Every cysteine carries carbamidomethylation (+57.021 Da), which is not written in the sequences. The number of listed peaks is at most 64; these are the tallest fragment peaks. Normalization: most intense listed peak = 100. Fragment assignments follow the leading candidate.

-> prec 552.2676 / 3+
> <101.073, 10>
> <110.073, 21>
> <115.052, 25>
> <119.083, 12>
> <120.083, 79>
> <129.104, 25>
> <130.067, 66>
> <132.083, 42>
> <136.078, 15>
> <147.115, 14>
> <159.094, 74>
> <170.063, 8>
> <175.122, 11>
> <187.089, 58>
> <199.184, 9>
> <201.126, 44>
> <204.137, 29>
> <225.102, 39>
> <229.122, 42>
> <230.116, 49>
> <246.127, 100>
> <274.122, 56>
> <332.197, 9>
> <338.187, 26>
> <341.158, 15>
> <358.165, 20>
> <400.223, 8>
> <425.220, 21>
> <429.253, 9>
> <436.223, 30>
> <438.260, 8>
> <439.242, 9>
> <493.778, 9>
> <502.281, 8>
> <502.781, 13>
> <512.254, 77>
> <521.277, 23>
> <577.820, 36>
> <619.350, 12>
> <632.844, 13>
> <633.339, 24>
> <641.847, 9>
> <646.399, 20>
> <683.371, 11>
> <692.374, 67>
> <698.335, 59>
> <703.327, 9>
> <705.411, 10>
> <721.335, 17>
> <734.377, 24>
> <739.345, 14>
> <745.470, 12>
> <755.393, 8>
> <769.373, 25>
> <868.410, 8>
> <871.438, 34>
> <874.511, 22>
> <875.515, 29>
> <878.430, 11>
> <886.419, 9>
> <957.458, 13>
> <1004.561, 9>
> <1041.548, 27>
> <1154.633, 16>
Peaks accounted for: y1+ at 175.122; y3+ at 425.220; y4+ at 512.254; y5+ at 698.335; y6+ at 769.373; b7+ at 739.345; b8+ at 886.419; b9+ at 957.458; y5-NH3++ at 341.158; b7-H2O+ at 721.335; b8-H2O+ at 868.410; a1+ at 101.073; immonium H at 110.073; immonium F at 120.083; immonium Y at 136.078; immonium W at 159.094
Proposed peptide: QIHGDTSFAWSYSR
Chance of being right: 99%
Alternative assignments: n/a
Monoisotopic mass: 1653.7536 Da | Explained intensity: 28% | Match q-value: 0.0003 | Protein: Uncharacterized protein (CKN69_04180, A0A7Z8G6F3) | Position in protein: 57-70 | Taxon: Carnobacterium divergens | Measured neutral mass: 1653.781 Da | Residues whose order the peaks leave open: Q1-S7, Y12-S13
Probable second peptide in the scan: SWTQIGIHDSSLQGK (3+), giving y1+ at 147.115; y2+ at 204.137; b2+ at 274.122; y3+ at 332.197; y6+ at 619.350; y7+ at 734.377; y8+ at 871.438; y10+ at 1041.548; y11+ at 1154.633

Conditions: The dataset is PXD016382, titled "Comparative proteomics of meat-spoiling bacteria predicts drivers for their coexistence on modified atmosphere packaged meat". Sample details: material: bacterial cells; medium: meat simulation medium; time: exponential growth phase. Proteins were proteolysed with trypsin. Instrument: Q Exactive HF-X, HCD.